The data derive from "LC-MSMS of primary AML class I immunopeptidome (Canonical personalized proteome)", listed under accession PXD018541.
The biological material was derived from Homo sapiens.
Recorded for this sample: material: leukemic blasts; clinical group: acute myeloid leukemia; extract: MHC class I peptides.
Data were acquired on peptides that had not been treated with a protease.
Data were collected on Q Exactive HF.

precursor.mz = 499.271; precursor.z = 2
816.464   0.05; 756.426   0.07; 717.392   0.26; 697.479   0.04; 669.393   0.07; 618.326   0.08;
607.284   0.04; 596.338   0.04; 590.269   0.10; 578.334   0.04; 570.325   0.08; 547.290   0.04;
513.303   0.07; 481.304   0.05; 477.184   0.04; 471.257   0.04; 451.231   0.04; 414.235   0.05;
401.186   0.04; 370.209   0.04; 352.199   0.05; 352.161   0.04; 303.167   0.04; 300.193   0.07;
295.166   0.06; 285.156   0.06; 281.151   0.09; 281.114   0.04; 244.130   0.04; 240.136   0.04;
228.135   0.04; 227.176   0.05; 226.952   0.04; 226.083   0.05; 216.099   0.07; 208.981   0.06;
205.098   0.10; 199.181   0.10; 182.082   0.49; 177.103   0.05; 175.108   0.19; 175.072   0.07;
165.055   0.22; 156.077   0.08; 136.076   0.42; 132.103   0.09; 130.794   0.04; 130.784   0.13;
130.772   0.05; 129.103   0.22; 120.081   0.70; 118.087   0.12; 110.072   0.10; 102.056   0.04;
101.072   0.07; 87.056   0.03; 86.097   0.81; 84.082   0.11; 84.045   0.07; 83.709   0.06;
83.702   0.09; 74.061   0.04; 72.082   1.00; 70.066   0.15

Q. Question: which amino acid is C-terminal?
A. Tyrosine, symbol Y.

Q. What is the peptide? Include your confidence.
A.
* FGVDKAVVY (98%)

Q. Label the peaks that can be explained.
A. 72.08 = imm V, 84.08 = imm K-NH3, 120.08 = imm F, 136.08 = imm Y, 177.10 = a2, 182.08 = y1, 205.10 = b2, 244.13 = int(DK), 281.15 = y2, 401.19 = b4-H2O, 414.24 = int(VDKA), 547.29 = b5, 618.33 = b6, 717.39 = b7, 816.46 = b8

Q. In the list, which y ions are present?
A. y1 and y2.